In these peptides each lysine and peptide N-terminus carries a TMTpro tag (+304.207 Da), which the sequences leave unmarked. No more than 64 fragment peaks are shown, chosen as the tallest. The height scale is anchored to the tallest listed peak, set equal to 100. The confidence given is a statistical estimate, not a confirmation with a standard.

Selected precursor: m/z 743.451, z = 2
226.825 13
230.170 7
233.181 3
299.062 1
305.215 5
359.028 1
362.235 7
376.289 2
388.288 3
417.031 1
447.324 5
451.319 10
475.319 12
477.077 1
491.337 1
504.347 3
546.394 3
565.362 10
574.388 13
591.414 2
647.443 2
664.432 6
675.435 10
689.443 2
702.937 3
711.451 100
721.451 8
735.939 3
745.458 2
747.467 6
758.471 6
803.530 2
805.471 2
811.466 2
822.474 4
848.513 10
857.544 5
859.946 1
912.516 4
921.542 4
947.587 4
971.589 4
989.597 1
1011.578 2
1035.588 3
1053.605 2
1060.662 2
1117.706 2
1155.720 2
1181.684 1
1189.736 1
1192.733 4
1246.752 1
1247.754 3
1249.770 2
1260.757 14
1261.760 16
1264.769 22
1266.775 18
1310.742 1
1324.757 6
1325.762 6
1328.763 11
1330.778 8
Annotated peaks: 451.319 is y1 +K; 565.362 is y2 +N; 664.432 is y3 +V; 811.466 is y4 +M[Oxidation]; 912.516 is y5 +T; 1011.578 is y6 +V; 362.235 is b1 +G; 475.319 is b2 +L; 574.388 is b3 +V; 675.435 is b4 +T; 822.474 is b5 +M[Oxidation]; 921.542 is b6 +V; 1035.588 is b7 +N; 747.467 is y4-CH4SO; 848.513 is y5-CH4SO; 947.587 is y6-CH4SO; 1060.662 is y7-CH4SO; 758.471 is b5-CH4SO; 857.544 is b6-CH4SO; 971.589 is b7-CH4SO; 447.324 is a2; 546.394 is a3; 647.443 is a4; 711.451 is parent-CH4SO++; 305.215 is cleaved tag
ID: GLVTM[Oxidation]VNK (confidence 99%)
Mods: oxidation on M5; Elemental formula: C53[13C]14H118N12[15N]4O18S; Monoisotopic mass: 1484.8882 Da; Matched intensity: 57%; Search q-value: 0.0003; Organism: Bdellovibrio bacteriovorus; Observed mass: 1484.887 Da

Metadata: Sample origin: Bdellovibrio bacteriovorus HD100. Sample conditions: strain: HD100 and K-12 MG1655; material: cell pellet; genotype: wild type; medium: Ca/HEPES buffer. Digestion was done with trypsin. Acquisition was done on Orbitrap Fusion Lumos.